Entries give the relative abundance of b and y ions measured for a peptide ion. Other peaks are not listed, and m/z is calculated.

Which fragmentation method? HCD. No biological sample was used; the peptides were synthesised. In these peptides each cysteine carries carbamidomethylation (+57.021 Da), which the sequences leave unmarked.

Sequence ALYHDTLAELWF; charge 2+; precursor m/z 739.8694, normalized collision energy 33
166.086: 10 <y1>;
185.128: 4 <b2>;
352.166: 28 <y2>;
443.227: 2 <b8(2+)>;
485.251: 10 <b4>;
507.748: 5 <b9(2+)>;
600.278: 15 <b5>;
657.330: 5 <b11(2+)>;
701.325: 23 <b6>;
814.409: 29 <b7>;
885.446: 33 <b8>;
1014.489: 100 <b9>;
1127.573: 46 <b10>

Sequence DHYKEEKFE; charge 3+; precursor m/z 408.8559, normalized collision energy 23
148.060: 41 <y1>;
253.093: 86 <b2>;
272.629: 11 <b4(2+)>;
295.129: 10 <y2>;
337.151: 18 <b5(2+)>;
341.158: 3 <y5(2+)>;
401.672: 6 <b6(2+)>;
405.206: 18 <y6(2+)>;
416.156: 24 <b3>;
423.224: 13 <y3>;
465.719: 18 <b7(2+)>;
486.737: 100 <y7(2+)>;
539.254: 28 <b8(2+)>;
544.251: 5 <b4>;
552.266: 16 <y4>;
555.267: 6 <y8(2+)>;
681.309: 13 <y5>;
802.337: 3 <b6>;
809.404: 1 <y6>

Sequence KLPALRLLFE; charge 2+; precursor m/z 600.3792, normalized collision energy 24
148.060: 6 <y1>;
242.186: 49 <b2>;
295.129: 9 <y2>;
453.318: 4 <b8(2+)>;
479.790: 91 <y8(2+)>;
526.853: 12 <b9(2+)>;
536.332: 18 <y9(2+)>;
677.398: 2 <y5>;
790.482: 2 <y6>;
861.519: 3 <y7>;
905.629: 3 <b8>;
958.572: 100 <y8>;
1071.656: 11 <y9>

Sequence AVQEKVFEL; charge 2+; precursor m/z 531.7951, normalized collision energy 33
132.102: 100 <y1>;
171.113: 100 <b2>;
261.145: 13 <y2>;
299.171: 31 <b3>;
408.213: 12 <y3>;
428.214: 21 <b4>;
446.742: 7 <y7(2+)>;
496.277: 3 <y8(2+)>;
507.281: 3 <y4>;
556.309: 12 <b5>;
635.376: 37 <y5>;
655.377: 42 <b6>;
764.419: 40 <y6>;
802.446: 21 <b7>;
892.477: 41 <y7>;
931.488: 11 <b8>;
991.546: 1 <y8>

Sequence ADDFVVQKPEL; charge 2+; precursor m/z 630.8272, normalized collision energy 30
132.102: 4 <y1>;
187.071: 36 <b2>;
302.098: 100 <b3>;
358.197: 54 <y3>;
406.747: 1 <y7(2+)>;
449.167: 37 <b4>;
486.292: 56 <y4>;
548.235: 23 <b5>;
614.351: 28 <y5>;
647.304: 5 <b6>;
713.419: 68 <y6>;
812.488: 31 <y7>;
959.556: 6 <y8>;
1074.583: 4 <y9>;
1129.552: 2 <b10>;
1189.610: 1 <y10>

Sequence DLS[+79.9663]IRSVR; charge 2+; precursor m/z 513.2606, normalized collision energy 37
175.119: 100 <y1>;
229.118: 8 <b2>;
259.164: 12 <y4(2+)>;
274.187: 10 <y2>;
315.706: 60 <y5(2+)>;
361.219: 40 <y3>;
517.320: 4 <y4>;
630.405: 6 <y5>

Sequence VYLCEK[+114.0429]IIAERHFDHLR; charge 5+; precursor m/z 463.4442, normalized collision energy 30
175.119: 9 <y1>;
213.135: 3 <y3(2+)>;
263.139: 10 <b2>;
288.203: 3 <y2>;
327.511: 1 <y7(3+)>;
344.182: 2 <y5(2+)>;
376.223: 2 <b3>;
425.262: 31 <y3>;
431.899: 10 <y10(3+)>;
469.593: 5 <y11(3+)>;
490.762: 7 <y7(2+)>;
540.289: 7 <y4>;
550.306: 6 <y12(3+)>;
555.284: 13 <y8(2+)>;
590.802: 84 <y9(2+)>;
593.320: 2 <y13(3+)>;
646.664: 43 <y14(3+)>;
647.344: 100 <y10(2+)>;
684.358: 6 <y15(3+)>;
687.357: 2 <y5>;
703.886: 38 <y11(2+)>;
824.416: 5 <y6>;
824.955: 12 <y12(2+)>;
889.476: 7 <y13(2+)>

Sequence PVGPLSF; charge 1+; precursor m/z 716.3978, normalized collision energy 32
166.086: 16 <y1>;
197.128: 28 <b2>;
253.118: 47 <y2>;
254.150: 63 <b3>;
351.203: 15 <b4>;
366.202: 11 <y3>;
463.255: 85 <y4>;
464.287: 47 <b5>;
520.277: 100 <y5>;
551.319: 42 <b6>;
619.345: 14 <y6>

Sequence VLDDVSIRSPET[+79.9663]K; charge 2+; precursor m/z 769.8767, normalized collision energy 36
147.113: 53 <y1>;
213.160: 100 <b2>;
328.187: 34 <b3>;
443.214: 83 <b4>;
606.317: 11 <b11(2+)>;
898.499: 30 <b8>;
985.531: 30 <b9>;
1211.627: 84 <b11>;
1326.594: 11 <y11>